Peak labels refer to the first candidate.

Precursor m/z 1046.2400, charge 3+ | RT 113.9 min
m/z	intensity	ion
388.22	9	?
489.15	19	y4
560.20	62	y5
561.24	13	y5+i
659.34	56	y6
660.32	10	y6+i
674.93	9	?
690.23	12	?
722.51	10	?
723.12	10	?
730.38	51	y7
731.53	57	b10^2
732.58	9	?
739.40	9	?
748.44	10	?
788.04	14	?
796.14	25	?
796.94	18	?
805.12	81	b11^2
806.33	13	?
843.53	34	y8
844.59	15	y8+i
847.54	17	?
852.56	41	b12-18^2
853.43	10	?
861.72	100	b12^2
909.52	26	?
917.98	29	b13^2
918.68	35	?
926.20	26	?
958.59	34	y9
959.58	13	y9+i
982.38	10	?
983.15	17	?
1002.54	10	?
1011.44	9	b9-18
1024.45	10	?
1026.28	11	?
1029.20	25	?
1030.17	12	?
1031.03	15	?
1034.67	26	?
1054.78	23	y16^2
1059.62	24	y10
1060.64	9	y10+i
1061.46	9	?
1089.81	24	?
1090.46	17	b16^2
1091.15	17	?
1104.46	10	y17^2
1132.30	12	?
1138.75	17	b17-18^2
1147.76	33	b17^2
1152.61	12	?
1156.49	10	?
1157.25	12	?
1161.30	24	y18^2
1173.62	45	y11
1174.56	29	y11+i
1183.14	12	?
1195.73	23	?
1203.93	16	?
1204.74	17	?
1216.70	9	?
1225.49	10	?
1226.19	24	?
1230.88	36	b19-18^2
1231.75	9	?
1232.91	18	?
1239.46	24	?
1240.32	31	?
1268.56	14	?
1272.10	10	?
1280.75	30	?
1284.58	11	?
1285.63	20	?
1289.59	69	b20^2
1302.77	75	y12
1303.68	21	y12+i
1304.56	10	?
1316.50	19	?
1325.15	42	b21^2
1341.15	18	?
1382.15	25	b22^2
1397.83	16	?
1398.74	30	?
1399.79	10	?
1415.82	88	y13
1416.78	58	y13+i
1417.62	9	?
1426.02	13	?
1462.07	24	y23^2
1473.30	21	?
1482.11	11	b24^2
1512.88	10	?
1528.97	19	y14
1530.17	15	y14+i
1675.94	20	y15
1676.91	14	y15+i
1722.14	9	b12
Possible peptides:
#1 ITELTEENVK(tmtpro)FIIENTDLAVANSIR (confidence 0.99)
Precursor error: -0.2 ppm
Matched intensity: 60%
Neutral mass: 3135.698 Da

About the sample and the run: This one is from Mus musculus. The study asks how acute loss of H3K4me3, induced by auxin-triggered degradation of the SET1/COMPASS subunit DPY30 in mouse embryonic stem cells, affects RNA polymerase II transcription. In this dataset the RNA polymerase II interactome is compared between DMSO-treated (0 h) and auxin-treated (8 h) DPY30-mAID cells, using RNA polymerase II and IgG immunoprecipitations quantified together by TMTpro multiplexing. The sample: strain: E14 embryonic stem cells, DPY30-mAID; material: cells; extract: immunoprecipitate; mixed conditions: vehicle (DMSO) 0 h and auxin 8 h; anti-RNA polymerase II and IgG control pull-downs. Proteins were cut into peptides with trypsin. The instrument was Orbitrap Fusion Lumos, and the fragmentation method was CID. Fragment tolerance: 0.5 m/z.